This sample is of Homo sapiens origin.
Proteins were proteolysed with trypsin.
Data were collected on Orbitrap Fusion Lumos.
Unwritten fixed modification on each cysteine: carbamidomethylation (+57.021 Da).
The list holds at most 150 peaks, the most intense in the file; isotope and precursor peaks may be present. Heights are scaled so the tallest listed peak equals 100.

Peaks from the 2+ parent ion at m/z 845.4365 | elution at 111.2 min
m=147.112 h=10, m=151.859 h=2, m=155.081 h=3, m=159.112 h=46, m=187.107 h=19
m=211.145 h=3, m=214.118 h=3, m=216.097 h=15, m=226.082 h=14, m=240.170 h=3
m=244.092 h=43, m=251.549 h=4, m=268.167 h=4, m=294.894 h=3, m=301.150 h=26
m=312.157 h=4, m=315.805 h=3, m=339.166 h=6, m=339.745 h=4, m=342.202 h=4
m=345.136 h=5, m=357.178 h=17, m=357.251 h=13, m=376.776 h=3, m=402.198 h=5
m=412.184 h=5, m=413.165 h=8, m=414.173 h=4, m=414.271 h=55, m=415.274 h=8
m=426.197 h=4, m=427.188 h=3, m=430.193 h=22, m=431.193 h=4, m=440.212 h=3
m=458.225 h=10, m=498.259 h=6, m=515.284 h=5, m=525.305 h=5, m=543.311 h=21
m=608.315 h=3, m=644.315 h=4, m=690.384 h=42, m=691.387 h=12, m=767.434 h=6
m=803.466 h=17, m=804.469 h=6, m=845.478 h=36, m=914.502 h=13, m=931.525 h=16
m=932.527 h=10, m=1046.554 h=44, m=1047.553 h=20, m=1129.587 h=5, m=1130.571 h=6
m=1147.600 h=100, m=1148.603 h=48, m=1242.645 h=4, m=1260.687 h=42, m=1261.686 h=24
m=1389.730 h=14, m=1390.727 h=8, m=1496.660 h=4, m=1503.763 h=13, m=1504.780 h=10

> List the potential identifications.
SVNELTDQIFEGPLK - 99%

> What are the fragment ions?
  147.112 y1
  155.081 internal-GP
  159.112 a2
  187.107 b2
  211.145 internal-PL
  214.118 internal-VN
  216.097 internal-NE-CO
  226.082 internal-NE-H2O
  244.092 internal-NE
  268.167 internal-GPL
  301.150 b3
  339.166 internal-NEL-H2O
  357.178 internal-NEL
  357.251 y3
  402.198 a4
  412.184 b4-H2O
  413.165 b4-NH3
  414.173 b4-NH3 isotope
  414.271 y4
  415.274 y4 isotope
  430.193 b4
  431.193 internal-FEGP
  458.225 internal-NELT
  525.305 y5-H2O
  543.311 y5
  690.384 y6
  691.387 y6 isotope
  803.466 y7
  804.469 y7 isotope
  914.502 y8-NH3
  931.525 y8
  932.527 y8 isotope
  1046.554 y9
  1047.553 y9 isotope
  1129.587 y10-H2O
  1130.571 y10-NH3
  1147.600 y10
  1148.603 y10 isotope
  1260.687 y11
  1261.686 y11 isotope
  1389.730 y12
  1390.727 y12 isotope
  1503.763 y13

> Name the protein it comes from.
Unconventional myosin-VIIa (MYO7A, Q13402), residues 1791 to 1805.

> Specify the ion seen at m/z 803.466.
The m/z 803.466 peak is y7, meaning the last 7 residues (IFEGPLK), charge 1+.

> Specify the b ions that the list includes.
b2, b3 and b4.